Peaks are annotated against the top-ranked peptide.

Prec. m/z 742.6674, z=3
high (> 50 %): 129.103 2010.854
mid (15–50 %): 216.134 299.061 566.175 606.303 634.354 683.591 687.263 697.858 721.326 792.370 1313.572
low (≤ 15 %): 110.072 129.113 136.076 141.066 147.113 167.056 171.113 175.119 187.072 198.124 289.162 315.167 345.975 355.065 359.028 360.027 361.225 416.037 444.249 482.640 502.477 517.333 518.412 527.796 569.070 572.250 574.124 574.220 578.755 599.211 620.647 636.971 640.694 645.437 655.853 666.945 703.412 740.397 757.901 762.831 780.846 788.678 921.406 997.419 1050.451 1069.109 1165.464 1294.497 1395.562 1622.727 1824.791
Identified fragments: 175.119 y1, 361.225 y3, 606.303 y5, 721.326 y6, 792.370 y7, 921.406 y8, 1050.451 y9, 1165.464 y10, 1294.497 y11, 1395.562 y12, 1622.727 y14, 1824.791 y16, 2010.854 y18, 216.134 b2, 997.419 y18-NH3²⁺, 198.124 b2-H2O, 315.167 internal KGE, 444.249 internal DVKT, 129.113 imm(R)
Suggested sequence: SKGESDVKTEDEEADAC[+71.0371]SVR
Posterior probability: 70%
Observed mass: 2224.980 Da

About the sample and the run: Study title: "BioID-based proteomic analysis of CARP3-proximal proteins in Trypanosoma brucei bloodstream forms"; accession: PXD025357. Sample: Trypanosoma brucei. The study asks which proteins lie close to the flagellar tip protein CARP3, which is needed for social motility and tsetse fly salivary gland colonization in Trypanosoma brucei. Recorded for this sample: material: cells; time: bloodstream form. Proteolytic enzyme: trypsin. Analysis was carried out on Q Exactive. Where isotope peaks gave a fragment's charge, it was converted to its singly charged m/z.